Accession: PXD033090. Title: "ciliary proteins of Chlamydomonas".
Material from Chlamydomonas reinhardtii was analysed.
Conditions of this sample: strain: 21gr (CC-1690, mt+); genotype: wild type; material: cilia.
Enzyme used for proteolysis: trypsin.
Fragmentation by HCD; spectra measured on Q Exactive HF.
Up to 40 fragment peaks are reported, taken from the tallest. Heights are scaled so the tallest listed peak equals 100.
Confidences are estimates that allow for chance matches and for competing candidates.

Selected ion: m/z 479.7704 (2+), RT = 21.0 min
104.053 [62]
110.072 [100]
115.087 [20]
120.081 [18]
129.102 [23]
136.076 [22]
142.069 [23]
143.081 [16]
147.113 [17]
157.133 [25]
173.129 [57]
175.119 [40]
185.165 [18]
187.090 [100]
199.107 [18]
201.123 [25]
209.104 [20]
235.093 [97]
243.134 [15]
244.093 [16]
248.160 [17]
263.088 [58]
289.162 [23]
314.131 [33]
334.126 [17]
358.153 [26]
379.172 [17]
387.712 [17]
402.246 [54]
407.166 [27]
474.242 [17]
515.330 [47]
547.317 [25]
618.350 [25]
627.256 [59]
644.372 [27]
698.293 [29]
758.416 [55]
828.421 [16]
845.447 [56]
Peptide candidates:
#1 LSNEIINR (prob. 99%)
Molecular formula: C40H71N13O14
Share of listed intensity explained: 29%
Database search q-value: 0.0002
Protein match: Dynein-1-beta heavy chain, flagellar inner arm I1 complex (DHC10, Q9MBF8)
Protein positions: 350-357
Taxon: Chlamydomonas reinhardtii
Neutral mass: 957.526 Da
Order taken from the database: none
Peak annotations: a2 = 173.129 | y1 = 175.119 | b2 = 201.123 | y2 = 289.162 | y3 = 402.246 | y4 = 515.330 | y5 = 644.372 | y6 = 758.416 | y7-NH3 = 828.421 | y7 = 845.447